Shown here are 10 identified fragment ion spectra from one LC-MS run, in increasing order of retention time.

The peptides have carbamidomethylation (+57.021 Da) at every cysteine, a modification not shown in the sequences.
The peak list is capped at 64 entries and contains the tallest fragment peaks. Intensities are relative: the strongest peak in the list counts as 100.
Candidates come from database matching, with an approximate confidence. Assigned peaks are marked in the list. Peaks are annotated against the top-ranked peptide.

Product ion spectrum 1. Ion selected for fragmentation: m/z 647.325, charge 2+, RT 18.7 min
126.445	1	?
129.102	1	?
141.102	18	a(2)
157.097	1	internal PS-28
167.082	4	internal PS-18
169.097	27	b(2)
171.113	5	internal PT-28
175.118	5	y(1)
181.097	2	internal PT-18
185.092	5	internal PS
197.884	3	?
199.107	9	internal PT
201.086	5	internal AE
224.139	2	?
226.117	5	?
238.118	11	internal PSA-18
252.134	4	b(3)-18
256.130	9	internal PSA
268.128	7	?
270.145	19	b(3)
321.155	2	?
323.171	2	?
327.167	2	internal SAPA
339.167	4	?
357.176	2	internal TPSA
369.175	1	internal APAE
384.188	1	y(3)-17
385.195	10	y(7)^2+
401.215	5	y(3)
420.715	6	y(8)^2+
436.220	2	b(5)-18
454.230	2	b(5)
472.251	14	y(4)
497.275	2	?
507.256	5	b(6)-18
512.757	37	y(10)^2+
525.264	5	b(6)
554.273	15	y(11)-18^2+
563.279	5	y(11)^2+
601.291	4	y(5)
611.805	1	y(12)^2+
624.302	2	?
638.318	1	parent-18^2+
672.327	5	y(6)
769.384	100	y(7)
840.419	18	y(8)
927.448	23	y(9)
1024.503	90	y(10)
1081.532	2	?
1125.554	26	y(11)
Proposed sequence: APTPSAPAEAPER (confidence 99%)
Elemental formula: C55H88N16O20; Explained intensity: 94%; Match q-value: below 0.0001; From protein: Exocyst complex component Sec3 PIP2-binding N-terminal domain-containing protein (SMACR_00690, A0A8S8ZXZ4); Taxon: Sordaria macrospora; Precursor neutral mass: 1292.635 Da; Residues the ladder does not order: P11-E12

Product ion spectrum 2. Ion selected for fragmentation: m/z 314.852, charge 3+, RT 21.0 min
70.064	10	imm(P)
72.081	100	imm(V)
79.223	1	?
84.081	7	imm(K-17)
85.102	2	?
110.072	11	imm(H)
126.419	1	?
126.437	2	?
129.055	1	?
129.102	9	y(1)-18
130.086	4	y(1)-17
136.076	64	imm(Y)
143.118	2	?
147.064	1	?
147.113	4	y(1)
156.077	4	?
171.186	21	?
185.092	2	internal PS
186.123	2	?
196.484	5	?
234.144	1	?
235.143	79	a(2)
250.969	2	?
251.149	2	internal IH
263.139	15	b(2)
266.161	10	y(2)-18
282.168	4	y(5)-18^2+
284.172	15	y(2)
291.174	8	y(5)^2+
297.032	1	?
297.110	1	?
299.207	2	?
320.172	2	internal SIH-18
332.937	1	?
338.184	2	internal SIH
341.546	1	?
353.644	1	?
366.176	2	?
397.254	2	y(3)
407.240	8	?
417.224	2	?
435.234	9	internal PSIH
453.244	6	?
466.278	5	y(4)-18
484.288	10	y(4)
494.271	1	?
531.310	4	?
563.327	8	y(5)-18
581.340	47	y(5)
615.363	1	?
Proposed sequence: VYVPSIHK (confidence 99%)
Elemental formula: C45H71N11O11; Explained intensity: 85%; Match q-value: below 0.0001; From protein: Uncharacterized protein (SMACR_05836, A0A8S8ZFT8); Taxon: Sordaria macrospora; Precursor neutral mass: 941.534 Da; Residues the ladder does not order: V1-Y2

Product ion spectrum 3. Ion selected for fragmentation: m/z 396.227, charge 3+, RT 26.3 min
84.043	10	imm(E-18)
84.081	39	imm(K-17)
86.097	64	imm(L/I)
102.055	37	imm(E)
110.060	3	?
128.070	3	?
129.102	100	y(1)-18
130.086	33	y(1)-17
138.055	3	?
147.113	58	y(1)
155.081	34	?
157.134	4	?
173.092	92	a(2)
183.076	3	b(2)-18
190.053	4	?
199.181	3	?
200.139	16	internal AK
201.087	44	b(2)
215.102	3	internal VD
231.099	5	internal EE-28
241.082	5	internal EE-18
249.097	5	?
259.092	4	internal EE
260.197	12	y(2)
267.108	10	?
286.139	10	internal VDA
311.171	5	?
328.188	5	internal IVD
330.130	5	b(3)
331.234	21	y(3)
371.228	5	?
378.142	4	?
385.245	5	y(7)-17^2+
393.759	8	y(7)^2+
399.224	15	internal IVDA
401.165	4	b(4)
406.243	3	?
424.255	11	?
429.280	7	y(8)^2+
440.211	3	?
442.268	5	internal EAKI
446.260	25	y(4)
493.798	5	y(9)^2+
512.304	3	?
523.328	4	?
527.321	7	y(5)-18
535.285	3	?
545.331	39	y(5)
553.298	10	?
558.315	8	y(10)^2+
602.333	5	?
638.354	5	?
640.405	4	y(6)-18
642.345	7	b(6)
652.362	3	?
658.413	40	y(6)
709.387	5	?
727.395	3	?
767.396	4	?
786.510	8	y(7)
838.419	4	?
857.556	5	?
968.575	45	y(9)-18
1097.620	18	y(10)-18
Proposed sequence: AEEAKIVDAIK (confidence 99%)
Elemental formula: C52H91N13O18; Explained intensity: 84%; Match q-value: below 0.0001; From protein: glycine--tRNA ligase (SMACR_08842, A0A8S8ZGD1); Taxon: Sordaria macrospora; Precursor neutral mass: 1185.659 Da; Residues the ladder does not order: none

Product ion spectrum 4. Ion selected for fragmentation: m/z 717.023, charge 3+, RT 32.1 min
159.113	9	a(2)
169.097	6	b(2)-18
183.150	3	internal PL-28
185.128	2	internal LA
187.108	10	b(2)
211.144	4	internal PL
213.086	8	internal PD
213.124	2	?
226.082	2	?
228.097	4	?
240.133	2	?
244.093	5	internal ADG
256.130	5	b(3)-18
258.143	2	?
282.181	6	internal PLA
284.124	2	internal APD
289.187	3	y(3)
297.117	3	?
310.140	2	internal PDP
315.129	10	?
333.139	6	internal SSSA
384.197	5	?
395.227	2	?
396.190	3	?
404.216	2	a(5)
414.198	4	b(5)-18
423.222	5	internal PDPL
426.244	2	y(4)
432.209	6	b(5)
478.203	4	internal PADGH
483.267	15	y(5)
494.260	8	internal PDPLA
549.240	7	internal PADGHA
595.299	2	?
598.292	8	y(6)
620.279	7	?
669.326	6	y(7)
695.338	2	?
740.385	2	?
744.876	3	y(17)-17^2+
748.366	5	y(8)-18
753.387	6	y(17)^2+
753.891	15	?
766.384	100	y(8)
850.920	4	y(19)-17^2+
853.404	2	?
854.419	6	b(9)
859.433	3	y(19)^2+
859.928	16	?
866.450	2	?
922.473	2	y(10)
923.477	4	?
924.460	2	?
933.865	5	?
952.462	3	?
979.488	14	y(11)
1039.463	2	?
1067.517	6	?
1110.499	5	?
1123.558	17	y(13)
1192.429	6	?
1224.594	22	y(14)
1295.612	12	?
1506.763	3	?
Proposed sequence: VSSSAPDPLATGSGGVPADGHAAK (confidence 99%)
Elemental formula: C90H145N27O34; Explained intensity: 71%; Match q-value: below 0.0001; From protein: SMODS and SLOG-associating 2TM effector domain-containing protein (SMACR_07362, A0A8S8ZNQ6); Taxon: Sordaria macrospora; Precursor neutral mass: 2148.047 Da; Residues the ladder does not order: V1-S2, S3-A5, P6-D7, P8-L9, G12-S13, G15-V16, A22-K24

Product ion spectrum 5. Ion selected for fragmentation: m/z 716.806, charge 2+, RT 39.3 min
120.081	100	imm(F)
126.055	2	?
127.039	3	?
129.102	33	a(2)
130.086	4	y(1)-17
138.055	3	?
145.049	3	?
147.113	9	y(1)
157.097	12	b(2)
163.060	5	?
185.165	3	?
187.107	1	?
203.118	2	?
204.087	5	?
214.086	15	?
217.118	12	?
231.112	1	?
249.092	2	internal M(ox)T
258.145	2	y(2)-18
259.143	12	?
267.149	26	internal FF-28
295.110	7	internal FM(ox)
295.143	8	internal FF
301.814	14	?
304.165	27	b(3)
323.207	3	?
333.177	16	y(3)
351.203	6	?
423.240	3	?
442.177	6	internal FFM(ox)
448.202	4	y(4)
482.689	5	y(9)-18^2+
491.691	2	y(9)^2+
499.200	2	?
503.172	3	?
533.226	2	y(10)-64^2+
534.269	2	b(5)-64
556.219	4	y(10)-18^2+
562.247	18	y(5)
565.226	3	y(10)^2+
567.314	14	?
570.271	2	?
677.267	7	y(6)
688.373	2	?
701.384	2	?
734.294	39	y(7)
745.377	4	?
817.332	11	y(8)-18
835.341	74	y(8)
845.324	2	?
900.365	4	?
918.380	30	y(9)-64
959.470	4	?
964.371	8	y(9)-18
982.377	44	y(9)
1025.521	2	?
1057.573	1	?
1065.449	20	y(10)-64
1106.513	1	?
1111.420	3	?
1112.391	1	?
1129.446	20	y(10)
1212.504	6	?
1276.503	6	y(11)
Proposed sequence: GVFFM(ox)TGDNDGEK (confidence 99%)
Elemental formula: C61H89N15O23S; Explained intensity: 79%; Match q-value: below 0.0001; From protein: Ribokinase (SMACR_01807, A0A8S9A899); Taxon: Sordaria macrospora; Precursor neutral mass: 1431.597 Da; Residues the ladder does not order: G1-V2, G11-E12

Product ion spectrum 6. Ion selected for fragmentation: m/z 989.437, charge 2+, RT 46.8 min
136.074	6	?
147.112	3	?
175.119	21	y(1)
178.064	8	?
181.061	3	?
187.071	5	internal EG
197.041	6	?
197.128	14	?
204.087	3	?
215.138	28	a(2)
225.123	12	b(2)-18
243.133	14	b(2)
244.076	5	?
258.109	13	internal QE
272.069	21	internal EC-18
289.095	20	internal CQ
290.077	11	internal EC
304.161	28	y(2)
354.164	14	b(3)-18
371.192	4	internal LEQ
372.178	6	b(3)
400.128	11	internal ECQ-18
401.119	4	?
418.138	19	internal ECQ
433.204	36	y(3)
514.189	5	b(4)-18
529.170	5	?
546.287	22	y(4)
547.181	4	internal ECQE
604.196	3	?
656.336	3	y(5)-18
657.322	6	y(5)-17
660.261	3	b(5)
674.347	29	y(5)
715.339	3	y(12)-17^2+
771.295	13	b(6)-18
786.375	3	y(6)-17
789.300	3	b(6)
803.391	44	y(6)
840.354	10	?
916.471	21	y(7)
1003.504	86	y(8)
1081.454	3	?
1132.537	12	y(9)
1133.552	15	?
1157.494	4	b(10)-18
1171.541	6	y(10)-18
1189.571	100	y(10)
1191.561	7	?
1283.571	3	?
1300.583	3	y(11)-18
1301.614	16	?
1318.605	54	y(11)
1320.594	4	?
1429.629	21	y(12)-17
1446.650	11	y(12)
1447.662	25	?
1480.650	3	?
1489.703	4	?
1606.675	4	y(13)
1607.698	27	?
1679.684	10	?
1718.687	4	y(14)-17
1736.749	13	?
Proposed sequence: EIECQEGESLEQLEER (confidence 99%)
Elemental formula: C79H128N22O35S; Explained intensity: 79%; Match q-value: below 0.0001; From protein: Phosphoribosylglycinamide formyltransferase (SMACR_01524, A0A8S8ZE10); Taxon: Sordaria macrospora; Precursor neutral mass: 1976.859 Da; Residues the ladder does not order: E1-I2

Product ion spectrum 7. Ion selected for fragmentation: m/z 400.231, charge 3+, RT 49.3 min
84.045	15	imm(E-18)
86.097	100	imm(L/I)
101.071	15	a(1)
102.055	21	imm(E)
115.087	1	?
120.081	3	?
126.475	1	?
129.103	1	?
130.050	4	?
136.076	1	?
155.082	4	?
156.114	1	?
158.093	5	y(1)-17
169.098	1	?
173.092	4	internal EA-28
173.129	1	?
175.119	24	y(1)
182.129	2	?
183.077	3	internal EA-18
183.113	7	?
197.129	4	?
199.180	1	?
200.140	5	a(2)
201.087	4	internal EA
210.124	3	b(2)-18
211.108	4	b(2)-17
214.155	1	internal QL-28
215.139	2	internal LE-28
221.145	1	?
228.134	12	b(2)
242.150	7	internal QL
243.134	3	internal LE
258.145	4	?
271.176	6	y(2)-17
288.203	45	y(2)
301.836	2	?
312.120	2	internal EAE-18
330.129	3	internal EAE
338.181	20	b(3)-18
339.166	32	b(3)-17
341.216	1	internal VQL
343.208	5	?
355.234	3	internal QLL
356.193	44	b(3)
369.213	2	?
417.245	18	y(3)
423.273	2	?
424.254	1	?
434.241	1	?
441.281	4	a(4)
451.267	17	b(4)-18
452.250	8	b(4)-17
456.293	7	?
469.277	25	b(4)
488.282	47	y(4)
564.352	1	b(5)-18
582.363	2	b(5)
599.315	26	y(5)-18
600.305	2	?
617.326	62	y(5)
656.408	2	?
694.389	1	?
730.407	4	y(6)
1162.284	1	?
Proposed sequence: QVQLLEAEIR (confidence 99%)
Elemental formula: C52H91N15O17; Explained intensity: 90%; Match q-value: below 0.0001; From protein: Serine/threonine-protein phosphatase (SMACR_00134, A0A8S8ZSG0); Taxon: Sordaria macrospora; Precursor neutral mass: 1197.671 Da; Residues the ladder does not order: Q1-V2

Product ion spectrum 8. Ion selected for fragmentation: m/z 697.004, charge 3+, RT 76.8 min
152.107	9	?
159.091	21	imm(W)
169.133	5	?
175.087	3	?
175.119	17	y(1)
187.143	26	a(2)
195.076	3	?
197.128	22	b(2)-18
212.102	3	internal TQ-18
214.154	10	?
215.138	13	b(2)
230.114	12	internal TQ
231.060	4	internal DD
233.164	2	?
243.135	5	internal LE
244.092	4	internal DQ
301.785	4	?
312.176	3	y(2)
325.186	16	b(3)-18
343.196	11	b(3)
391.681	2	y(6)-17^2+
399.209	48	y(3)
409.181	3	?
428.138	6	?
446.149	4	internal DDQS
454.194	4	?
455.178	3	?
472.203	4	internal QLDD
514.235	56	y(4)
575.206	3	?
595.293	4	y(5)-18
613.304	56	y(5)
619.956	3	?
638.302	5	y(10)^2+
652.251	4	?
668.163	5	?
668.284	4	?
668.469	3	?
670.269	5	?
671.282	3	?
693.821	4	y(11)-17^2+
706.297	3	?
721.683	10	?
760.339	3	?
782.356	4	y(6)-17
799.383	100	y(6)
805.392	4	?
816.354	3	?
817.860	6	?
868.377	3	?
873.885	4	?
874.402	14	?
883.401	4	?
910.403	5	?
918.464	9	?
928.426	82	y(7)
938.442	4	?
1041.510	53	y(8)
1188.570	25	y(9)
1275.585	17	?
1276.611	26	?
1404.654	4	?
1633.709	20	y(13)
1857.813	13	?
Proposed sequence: LTQLDDQSFLEWVDSHR (confidence 99%)
Elemental formula: C92H137N25O31; Explained intensity: 75%; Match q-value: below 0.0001; From protein: Beige protein homolog 1 (SMACR_01350, A0A8S8ZYA7); Taxon: Sordaria macrospora; Precursor neutral mass: 2087.990 Da; Residues the ladder does not order: L1-T2, D5-Q7

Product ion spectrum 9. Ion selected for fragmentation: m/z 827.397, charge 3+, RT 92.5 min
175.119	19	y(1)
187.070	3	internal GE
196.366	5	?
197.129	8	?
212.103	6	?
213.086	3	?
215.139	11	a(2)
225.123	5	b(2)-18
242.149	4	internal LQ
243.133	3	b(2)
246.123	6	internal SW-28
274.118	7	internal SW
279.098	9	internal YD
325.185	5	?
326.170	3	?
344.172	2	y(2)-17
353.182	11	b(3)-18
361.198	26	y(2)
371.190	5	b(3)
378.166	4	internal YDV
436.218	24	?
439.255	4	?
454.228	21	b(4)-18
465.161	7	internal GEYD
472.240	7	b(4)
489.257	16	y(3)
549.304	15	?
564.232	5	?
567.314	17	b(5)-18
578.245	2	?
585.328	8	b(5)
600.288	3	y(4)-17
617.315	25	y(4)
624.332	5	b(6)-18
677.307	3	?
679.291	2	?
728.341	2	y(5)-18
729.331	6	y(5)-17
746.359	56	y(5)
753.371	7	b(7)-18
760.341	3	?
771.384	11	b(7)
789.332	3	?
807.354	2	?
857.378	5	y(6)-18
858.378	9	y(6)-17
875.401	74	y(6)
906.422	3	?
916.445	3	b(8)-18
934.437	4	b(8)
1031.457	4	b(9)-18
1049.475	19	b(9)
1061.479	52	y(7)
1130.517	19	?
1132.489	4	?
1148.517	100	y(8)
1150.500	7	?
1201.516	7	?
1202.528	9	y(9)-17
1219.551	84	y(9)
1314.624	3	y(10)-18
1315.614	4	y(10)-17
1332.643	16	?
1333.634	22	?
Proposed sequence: ELQTLGEYDVIASWEEQQWR (confidence 99%)
Elemental formula: C111H162N28O37; Explained intensity: 80%; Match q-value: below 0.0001; From protein: Presequence protease, mitochondrial (SMACR_03974, A0A8S9A2H5); Taxon: Sordaria macrospora; Precursor neutral mass: 2479.169 Da; Residues the ladder does not order: E1-L2, G6-E7, V10-I11

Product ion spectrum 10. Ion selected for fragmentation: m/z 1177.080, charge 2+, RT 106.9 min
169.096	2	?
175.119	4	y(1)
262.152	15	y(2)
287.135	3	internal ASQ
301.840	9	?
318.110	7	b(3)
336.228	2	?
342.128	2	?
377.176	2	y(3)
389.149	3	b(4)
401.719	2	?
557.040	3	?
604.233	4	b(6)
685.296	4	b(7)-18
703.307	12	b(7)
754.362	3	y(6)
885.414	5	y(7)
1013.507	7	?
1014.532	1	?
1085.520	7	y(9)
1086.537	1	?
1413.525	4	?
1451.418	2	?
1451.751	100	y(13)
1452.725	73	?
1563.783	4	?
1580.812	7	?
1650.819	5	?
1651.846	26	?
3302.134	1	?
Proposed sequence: DAMASQVAQPGLVSLMTYLDSR (confidence 99%)
Elemental formula: C100H165N27O34S2; Explained intensity: 53%; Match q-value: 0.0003; From protein: HAD-like protein (SMACR_06527, A0A8S8ZGS7); Taxon: Sordaria macrospora; Precursor neutral mass: 2352.145 Da; Residues the ladder does not order: D1-M3, S5-Q6, A8-Q9, P10-V13, S14-L15, T17-L19

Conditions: The sample was obtained from Sordaria macrospora. Sample details: strain: R19027 (wild type); genotype: wild type; genome: PRJNA391581; material: mycelium; time: 7 days; medium: BMM liquid medium; method: trypsin digestion, pH 8. The enzyme used for digestion was trypsin.